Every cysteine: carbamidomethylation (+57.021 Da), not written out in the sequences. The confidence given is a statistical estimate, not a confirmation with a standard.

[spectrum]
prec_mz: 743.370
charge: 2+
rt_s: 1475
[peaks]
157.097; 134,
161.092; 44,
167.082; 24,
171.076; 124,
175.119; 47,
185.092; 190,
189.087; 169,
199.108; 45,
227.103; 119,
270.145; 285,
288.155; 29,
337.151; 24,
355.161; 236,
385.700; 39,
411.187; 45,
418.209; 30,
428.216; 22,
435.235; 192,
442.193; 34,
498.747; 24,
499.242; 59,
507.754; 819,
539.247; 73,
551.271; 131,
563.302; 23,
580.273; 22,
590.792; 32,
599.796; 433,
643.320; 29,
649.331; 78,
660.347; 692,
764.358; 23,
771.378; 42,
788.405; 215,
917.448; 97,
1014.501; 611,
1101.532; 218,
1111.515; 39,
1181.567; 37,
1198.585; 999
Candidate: TSVPSPEQPQPYR, probability 99%
Modifications: none; Molecular formula: C65H100N18O22; Theoretical neutral mass: 1484.7260 Da; Matched intensity: 98%; Bond coverage: 9 of 12; Residues whose order the peaks leave open: T1-S2, P9-Q10, P11-Y12
Annotated peaks: 175.119: y1 +R, 435.235: y3 +PY, 660.347: y5 +PQ, 788.405: y6 +Q, 917.448: y7 +E, 1014.501: y8 +P, 507.754: y8(2+), 1101.532: y9 +S, 551.271: y9(2+), 1198.585: y10 +P, 599.796: y10(2+), 649.331: y11(2+) +V, 189.087: b2 +TS, 288.155: b3 +V, 418.209: y3-17, 643.320: y5-17, 771.378: y6-17, 498.747: y8-18(2+), 499.242: y8-17(2+), 1181.567: y10-17, 590.792: y10-18(2+), 171.076: b2-18, 270.145: b3-18, 161.092: a2, 157.097: internal-PS-28, 167.082: internal-PS-18, 185.092: internal-PS, 199.108: internal-PE-28, 227.103: internal-PE, 337.151: internal-PEQ-18, 355.161: internal-PEQ, 411.187: internal-PSPE, 442.193: internal-SPEQ, 539.247: internal-PSPEQ, 580.273: internal-PEQPQ

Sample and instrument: Experimental condition: run type: standard. Fragmentation method: HCD. The sample consists of synthetic peptides.